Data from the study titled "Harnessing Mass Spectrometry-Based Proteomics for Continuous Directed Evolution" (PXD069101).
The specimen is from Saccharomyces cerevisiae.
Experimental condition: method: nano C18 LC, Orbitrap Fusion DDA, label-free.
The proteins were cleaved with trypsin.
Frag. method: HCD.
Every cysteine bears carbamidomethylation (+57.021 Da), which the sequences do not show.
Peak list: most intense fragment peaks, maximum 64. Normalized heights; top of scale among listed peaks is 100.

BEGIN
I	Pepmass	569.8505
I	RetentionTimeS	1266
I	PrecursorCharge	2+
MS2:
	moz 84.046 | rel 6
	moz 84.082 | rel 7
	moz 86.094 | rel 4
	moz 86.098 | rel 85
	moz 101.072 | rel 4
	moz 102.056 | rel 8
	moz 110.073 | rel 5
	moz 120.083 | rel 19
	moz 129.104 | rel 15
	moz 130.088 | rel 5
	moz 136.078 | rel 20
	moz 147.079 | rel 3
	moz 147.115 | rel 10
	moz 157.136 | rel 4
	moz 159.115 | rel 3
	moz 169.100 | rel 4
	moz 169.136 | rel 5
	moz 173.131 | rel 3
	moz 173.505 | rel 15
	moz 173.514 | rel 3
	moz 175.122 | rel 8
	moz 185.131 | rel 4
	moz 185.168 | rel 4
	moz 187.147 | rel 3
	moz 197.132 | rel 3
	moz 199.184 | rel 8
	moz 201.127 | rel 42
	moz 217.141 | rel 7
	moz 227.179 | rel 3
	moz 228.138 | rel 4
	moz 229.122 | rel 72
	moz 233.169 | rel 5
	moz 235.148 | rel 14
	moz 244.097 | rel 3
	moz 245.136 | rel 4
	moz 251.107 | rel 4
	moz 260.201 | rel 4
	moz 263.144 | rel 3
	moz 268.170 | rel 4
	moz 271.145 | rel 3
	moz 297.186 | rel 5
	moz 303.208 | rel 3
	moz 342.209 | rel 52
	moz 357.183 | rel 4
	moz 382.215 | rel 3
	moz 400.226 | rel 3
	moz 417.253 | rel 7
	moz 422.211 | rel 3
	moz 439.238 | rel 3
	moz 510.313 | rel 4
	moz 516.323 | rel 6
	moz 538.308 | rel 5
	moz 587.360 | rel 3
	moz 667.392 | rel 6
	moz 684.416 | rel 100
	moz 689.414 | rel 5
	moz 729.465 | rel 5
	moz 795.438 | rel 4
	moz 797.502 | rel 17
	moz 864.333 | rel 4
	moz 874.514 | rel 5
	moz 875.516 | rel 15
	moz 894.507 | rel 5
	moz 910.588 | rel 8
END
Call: DLLIPAVNGVK (confidence 0.99)
PTMs: none | Molecular formula: C52H91N13O15 | Calculated mass: 1137.6758 Da | Precursor mass error: +9.4 ppm | Explained intensity: 70% | Bonds covered: 8 of 10 | Species: Saccharomyces cerevisiae | Order taken from the database: D1-L2, G9-V10
Peak assignments: 84.082 is imm(K-NH3); 86.098 is imm(L/I); 129.104 is y1-H2O; 130.088 is y1-NH3; 147.115 is y1; 169.100 is internal-PA; 199.184 is internal-LL-CO; 201.127 is a2; 227.179 is internal-LL; 229.122 is b2; 268.170 is internal-PAV; 271.145 is internal-VNG; 303.208 is y3; 342.209 is b3; 382.215 is internal-PAVN; 400.226 is y4-NH3; 417.253 is y4; 439.238 is internal-PAVNG; 516.323 is y5; 538.308 is internal-PAVNGV; 587.360 is y6; 667.392 is y7-NH3; 684.416 is y7; 797.502 is y8; 875.516 is b9-H2O; 910.588 is y9